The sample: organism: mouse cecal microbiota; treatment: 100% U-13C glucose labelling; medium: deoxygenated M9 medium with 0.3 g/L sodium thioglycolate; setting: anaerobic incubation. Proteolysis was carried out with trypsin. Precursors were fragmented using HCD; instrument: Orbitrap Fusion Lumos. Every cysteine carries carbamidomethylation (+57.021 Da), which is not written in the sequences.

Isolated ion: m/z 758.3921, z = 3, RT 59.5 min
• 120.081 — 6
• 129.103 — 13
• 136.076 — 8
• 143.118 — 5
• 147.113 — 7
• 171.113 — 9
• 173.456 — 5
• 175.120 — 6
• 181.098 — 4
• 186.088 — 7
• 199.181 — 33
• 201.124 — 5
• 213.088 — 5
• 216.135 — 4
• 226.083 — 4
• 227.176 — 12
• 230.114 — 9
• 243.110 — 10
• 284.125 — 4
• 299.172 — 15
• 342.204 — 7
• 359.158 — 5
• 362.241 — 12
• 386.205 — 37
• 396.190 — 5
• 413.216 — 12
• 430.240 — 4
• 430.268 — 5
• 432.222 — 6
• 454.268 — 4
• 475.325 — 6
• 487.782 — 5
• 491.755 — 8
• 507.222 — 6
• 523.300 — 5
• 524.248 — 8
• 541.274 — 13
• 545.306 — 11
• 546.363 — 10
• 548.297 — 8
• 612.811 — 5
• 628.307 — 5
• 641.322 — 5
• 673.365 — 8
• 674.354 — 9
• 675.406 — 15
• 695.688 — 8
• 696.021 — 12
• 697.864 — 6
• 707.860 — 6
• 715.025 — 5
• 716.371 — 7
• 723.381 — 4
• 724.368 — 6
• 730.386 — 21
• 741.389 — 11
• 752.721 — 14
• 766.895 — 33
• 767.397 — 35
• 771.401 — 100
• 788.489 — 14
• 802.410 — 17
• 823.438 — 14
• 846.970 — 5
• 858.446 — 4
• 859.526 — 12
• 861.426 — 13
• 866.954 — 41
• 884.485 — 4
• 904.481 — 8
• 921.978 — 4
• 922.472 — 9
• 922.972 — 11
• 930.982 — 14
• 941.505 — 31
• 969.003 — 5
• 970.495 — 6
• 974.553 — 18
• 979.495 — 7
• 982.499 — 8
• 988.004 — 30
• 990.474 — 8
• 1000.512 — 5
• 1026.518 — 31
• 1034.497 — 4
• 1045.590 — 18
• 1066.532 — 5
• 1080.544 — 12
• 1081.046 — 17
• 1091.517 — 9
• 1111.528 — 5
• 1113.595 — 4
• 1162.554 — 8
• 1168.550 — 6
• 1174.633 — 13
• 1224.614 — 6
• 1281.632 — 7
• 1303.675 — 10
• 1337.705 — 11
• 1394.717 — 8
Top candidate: LGQNQSITQEEADALEAISKK
Chance of being right: 99%
Formula: C95H161N27O37
Calculated mass: 2272.1547 Da
Mass error: -0.1 ppm
Matched intensity: 50%
Bond coverage: 19 of 20
Assignments: y1 (147.11); y3 (362.24); y4 (475.33); y5 (546.36); y6 (675.41); y7 (788.49); y8 (859.53); y8++ (430.27); y9 (974.55); y9++ (487.78); y10 (1045.59); y10++ (523.30); y11 (1174.63); y12 (1303.68); y13++ (716.37); y14++ (766.90); y15++ (823.44); y16++ (866.95); y17++ (930.98); y18++ (988.00); y20++ (1080.54); b2 (171.11); b3 (299.17); b4 (413.22); b5 (541.27); b6 (628.31); b7 (741.39); b9 (970.50); y1-H2O (129.10); y13-NH3++ (707.86); y16-NH3++ (858.45); y17-H2O++ (921.98); y17-NH3++ (922.47); y18-NH3++ (979.50); b4-NH3 (396.19); b5-NH3 (524.25); b7-H2O (723.38); b7-NH3 (724.37); a2 (143.12); precursor-NH3+++ (752.72); GQ internal (186.09); SI internal (201.12); SK internal (216.14); TQ internal (230.11); QN internal (243.11); TQE internal (359.16); y14++ M+1 (767.40); y17-NH3++ M+1 (922.97); y20++ M+1 (1081.05)
Likely co-fragmented peptide: VPSAVGYQPTLATEMGQLQER (3+, m/z 759.05): y1 (175.12); y3 (432.22); b5 (454.27); y4 (545.31); y5 (673.37); b7 (674.35); y6 (730.39); b8 (802.41); y7 (861.43); y8 (990.47); b10 (1000.51); y9 (1091.52); b11 (1113.60); y10 (1162.55)